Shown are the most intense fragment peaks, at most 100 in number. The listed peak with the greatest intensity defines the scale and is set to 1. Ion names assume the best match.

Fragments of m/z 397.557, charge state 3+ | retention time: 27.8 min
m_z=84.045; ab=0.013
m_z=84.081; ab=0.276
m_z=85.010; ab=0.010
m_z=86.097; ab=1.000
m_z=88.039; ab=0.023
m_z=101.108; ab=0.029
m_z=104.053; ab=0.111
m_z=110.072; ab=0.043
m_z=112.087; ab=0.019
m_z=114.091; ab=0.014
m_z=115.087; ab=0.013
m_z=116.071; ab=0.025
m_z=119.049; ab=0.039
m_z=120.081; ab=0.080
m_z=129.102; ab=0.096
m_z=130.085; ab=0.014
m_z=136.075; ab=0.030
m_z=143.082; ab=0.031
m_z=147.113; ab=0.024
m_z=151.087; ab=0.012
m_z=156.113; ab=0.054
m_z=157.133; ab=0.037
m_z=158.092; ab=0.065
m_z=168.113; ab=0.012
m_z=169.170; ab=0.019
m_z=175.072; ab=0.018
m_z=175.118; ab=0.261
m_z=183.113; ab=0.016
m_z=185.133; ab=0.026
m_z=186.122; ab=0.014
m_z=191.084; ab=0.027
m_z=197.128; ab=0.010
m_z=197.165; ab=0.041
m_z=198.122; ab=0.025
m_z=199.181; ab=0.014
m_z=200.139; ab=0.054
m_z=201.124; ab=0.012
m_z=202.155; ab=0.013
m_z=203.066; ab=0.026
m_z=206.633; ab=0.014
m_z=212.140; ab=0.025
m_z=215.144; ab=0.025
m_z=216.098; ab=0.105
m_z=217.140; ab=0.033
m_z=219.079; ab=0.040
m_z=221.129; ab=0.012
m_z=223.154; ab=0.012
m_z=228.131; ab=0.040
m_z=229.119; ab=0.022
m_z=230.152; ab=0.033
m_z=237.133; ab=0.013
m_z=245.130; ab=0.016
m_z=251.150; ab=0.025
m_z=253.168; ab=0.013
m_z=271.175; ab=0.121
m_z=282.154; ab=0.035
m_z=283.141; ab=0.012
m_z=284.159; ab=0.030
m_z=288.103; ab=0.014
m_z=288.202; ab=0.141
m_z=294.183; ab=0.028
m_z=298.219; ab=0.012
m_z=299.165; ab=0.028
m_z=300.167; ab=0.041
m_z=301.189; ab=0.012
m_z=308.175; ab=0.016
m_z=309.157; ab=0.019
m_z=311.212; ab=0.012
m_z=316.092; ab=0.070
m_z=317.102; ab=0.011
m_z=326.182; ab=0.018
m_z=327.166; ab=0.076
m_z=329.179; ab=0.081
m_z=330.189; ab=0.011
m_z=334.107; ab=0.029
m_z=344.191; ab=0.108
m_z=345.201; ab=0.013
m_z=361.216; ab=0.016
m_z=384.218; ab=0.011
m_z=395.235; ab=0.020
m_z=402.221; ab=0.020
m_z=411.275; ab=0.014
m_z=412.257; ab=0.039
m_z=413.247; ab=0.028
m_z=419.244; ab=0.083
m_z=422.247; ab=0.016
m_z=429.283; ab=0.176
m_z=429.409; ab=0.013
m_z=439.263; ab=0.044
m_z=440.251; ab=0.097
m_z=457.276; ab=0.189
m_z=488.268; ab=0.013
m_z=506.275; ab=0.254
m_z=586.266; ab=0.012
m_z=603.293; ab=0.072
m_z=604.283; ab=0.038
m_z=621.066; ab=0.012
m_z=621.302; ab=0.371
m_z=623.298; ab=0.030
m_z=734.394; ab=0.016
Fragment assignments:
- 84.081: imm(K-NH3)
- 86.097: imm(L/I)
- 88.039: imm(D)
- 101.108: a1
- 104.053: imm(M)
- 112.087: imm(R-NH3)
- 158.092: y1-NH3
- 175.072: internal DS-CO
- 175.118: y1
- 191.084: internal SM-CO
- 201.124: internal ID-CO
- 202.155: a2
- 203.066: internal DS
- 212.140: b2-H2O
- 216.098: internal TN
- 219.079: internal SM
- 229.119: internal ID
- 230.152: b2
- 245.130: y4-NH3++
- 271.175: y2-NH3
- 288.202: y2
- 326.182: b3-H2O
- 327.166: b3-NH3
- 329.179: internal TNI
- 334.107: internal DSM
- 344.191: b3
- 402.221: y3-NH3
- 419.244: y3
- 429.283: a4
- 439.263: b4-H2O
- 440.251: b4-NH3
- 457.276: b4
- 488.268: y4-H2O
- 506.275: y4
- 603.293: y5-H2O
- 621.302: y5
Best hit: KTNIIDSMLR
Assignment confidence: secure
PTMs: none | Formula: C50H91N15O16S | Calculated monoisotopic mass: 1189.6489 Da | Backbone bonds with an ion: 8 of 9 | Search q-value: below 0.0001

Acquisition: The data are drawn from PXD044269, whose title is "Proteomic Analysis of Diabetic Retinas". The sample was obtained from Mus musculus. Sample conditions: strain: C57BL/6J; material: retina; extract: global proteome (no glycan enrichment). Proteins were cut into peptides with trypsin. Run on LTQ Orbitrap Velos, fragmented with HCD.